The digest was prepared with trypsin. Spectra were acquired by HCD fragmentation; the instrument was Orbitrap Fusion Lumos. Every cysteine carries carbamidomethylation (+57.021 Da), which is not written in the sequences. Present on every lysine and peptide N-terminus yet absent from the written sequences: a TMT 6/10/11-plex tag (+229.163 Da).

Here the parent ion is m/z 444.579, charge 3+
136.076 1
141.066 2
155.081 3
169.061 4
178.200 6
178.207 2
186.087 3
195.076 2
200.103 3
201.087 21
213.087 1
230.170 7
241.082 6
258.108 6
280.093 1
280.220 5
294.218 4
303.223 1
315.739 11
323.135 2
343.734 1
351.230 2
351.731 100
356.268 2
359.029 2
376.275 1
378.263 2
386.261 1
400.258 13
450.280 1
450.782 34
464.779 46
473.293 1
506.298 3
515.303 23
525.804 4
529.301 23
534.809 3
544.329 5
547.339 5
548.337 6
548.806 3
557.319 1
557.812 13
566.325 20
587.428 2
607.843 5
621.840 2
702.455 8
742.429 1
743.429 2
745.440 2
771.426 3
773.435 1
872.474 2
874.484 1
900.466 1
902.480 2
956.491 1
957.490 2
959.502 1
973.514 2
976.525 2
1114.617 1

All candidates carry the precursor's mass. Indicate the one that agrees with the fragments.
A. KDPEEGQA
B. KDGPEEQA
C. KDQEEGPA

A, sequence KDPEEGQA. Count of matched b and y ions: 10 for A, 7 for B and 5 for C.

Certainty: confident, 99%
Assignments: 587.428 b1, 294.218 b1 2+, 702.455 b2, 351.731 b2 2+, 400.258 b3 2+, 464.779 b4 2+, 529.301 b5 2+, 1114.617 b6, 557.812 b6 2+, 621.840 b7 2+, 200.103 y2-H2O, 201.087 y2-NH3, 258.108 y3-NH3, 548.806 b6-H2O 2+, 186.087 int. GQ, 213.087 int. DP, 230.170 whole tag